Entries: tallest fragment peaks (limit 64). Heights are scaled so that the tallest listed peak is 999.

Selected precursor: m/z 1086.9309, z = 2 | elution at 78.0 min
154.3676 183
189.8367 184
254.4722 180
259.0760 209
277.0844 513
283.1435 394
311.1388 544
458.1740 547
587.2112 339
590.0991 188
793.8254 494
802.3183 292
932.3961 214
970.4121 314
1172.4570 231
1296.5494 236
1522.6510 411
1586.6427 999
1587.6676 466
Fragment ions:
int(M[Oxidation]E-H2O): 259.0760
int(M[Oxidation]E): 277.0844
a2: 283.1435
b2: 311.1388
b3: 458.1740
b4: 587.2112
y16^2+: 793.8254
y10: 970.4121
y12: 1172.4570
y14-CH4SO: 1296.5494
y16-CH4SO: 1522.6510
y16: 1586.6427
Interpretation: FYM[Oxidation]EPETSDSGSM[Oxidation]ASGSMAR (0.65); alternatively FYM[Oxidation]EPETSDSGSMASGSM[Oxidation]AR (0.25)

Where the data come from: The sample material stems from Arabidopsis thaliana. Conditions of this sample: extract: in-gel trypsin digest. Proteins were digested with trypsin. MS used: Q Exactive.